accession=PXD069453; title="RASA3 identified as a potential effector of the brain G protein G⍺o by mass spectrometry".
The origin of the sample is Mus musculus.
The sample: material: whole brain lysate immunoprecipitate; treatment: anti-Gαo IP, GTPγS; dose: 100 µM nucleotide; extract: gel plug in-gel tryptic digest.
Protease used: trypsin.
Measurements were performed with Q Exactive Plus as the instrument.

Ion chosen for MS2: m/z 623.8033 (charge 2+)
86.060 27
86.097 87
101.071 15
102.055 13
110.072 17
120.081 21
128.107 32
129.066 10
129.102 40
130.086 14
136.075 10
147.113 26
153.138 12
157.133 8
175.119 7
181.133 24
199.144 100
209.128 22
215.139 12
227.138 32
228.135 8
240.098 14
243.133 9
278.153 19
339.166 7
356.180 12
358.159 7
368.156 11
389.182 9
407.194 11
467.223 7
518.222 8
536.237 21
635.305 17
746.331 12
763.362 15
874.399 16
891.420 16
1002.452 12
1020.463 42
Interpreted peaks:
86.060	a1
86.097	imm(L/I)
101.071	imm(Q)
102.055	imm(E)
129.102	y1-H2O
130.086	y1-NH3
147.113	y1
199.144	a2
209.128	b2-H2O
215.139	int. LE-CO
227.138	b2
228.135	int. QV
243.133	int. LE
278.153	y2
356.180	b3
358.159	int. VEE
389.182	y3-H2O
407.194	y3
518.222	y4-H2O
536.237	y4
635.305	y5
746.331	y6-NH3
763.362	y6
874.399	y7-NH3
891.420	y7
1002.452	y8-H2O
1020.463	y8
Putative IDs:
#1 [Acetyl]-ALEQQVEEMK (confidence 0.85)
Theoretical neutral mass: 1245.5911 Da
Explained intensity: 78%
Cleavages seen: 8 of 9
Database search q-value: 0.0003
Species: Mus musculus
Neutral mass: 1245.592 Da